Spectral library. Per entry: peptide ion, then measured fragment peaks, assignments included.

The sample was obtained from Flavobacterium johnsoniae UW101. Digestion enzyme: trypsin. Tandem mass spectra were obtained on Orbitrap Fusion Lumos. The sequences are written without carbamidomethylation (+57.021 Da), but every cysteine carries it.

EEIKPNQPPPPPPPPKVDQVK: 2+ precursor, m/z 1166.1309
167.12;4 (PP-CO internal)
195.11;6 (PP internal)
212.10;9 (PN internal)
241.08;4 (b2-H2O)
242.18;14 (IK internal)
259.09;23 (b2)
323.13;5
323.21;4 (PPK internal)
340.16;25 (PNQ internal)
372.17;9 (b3)
374.24;4 (y3)
423.23;4
451.23;7
468.26;8 (KPNQ internal)
489.26;9 (y4)
517.31;4 (PPPPK internal)
520.28;4
545.47;4
553.32;4
565.31;8
579.31;4 (b5-H2O)
588.33;6 (y5)
597.32;9 (b5)
601.35;7 (y11++)
634.35;5 (PPPKVD internal)
649.87;12 (y12++)
698.40;9 (y13++)
711.36;4 (b6)
728.39;7
731.40;5
735.25;4
746.92;11 (y14++)
764.43;10
789.89;4
791.43;4
804.39;7
813.48;10 (y7)
821.42;9 (b7-H2O)
822.39;4 (b7-NH3)
839.42;10 (b7)
859.46;5 (y16-NH3++)
861.47;9
910.53;26 (y8)
916.50;6 (y17++)
925.51;6
930.53;4
936.47;8 (b8)
958.52;9
980.55;8 (y18++)
990.57;4
1007.58;50 (y9)
1033.52;5 (b9)
1084.58;4 (b20-NH3++)
1086.63;5 (y10-H2O)
1104.63;100 (y10)
1157.63;14 (p-NH3++)
1183.67;5 (y11-H2O)
1201.69;63 (y11)
1227.63;5 (b11)
1298.74;60 (y12)
1395.79;24 (y13)
1492.84;13 (y14)
1832.01;6 (y17)
1833.00;10 (y17 M+1)
P(correct): 99%

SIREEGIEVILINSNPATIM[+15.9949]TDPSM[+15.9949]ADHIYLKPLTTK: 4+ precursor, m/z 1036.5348
169.10;7 (PA internal)
187.14;6
199.18;7 (IL-CO internal)
202.08;9 (NS internal)
227.17;9 (IL internal)
249.09;6 (M[+15.9949]T internal)
252.13;13 (PAT-H2O internal)
270.14;15 (PAT internal)
341.22;5 (LIN internal)
349.21;13 (y3)
365.22;7
366.18;5 (DHI internal)
457.73;11 (b8++)
493.27;5
507.26;28 (b9++)
541.33;11 (y5-H2O)
559.34;76 (y5)
563.81;15 (b10++)
615.31;11 (b5)
620.34;5 (b11++)
620.85;6 (b11++ M+1)
655.24;5 (PSM[+15.9949]ADH internal)
682.34;7
687.44;20 (y6)
746.33;18
757.41;5 (a7)
785.41;13 (b7)
800.52;7 (y7)
833.96;12 (y15-CH4SO++)
834.46;14 (y15-CH4SO++ M+1)
856.95;7 (y15-H2O++)
865.96;24 (y15++)
886.46;6 (a8)
909.98;10 (b17-NH3++)
914.45;87 (b8)
963.58;23 (y8)
974.00;5 (y17++)
980.48;7
985.53;9 (a9)
1013.52;100 (b9)
1044.48;7
1047.51;6 (y18++)
1076.66;10 (y9)
1098.61;20 (a10)
1108.57;9
1123.08;9
1126.60;91 (b10)
1155.08;6
1172.57;6
1206.62;7 (y22-CH4SO++)
1211.69;21 (a11)
1213.72;15 (y10)
1238.62;10 (y22++)
1239.69;67 (b11)
1324.77;12 (a12)
1352.77;23 (b12)
1466.81;10 (b13)
1483.81;6
1553.84;6 (b14)
1570.88;7
1639.89;5 (a15)
1666.90;15 (y15-CH4SO)
1667.90;27 (b15)
1730.90;12 (y15)
P(correct): 99%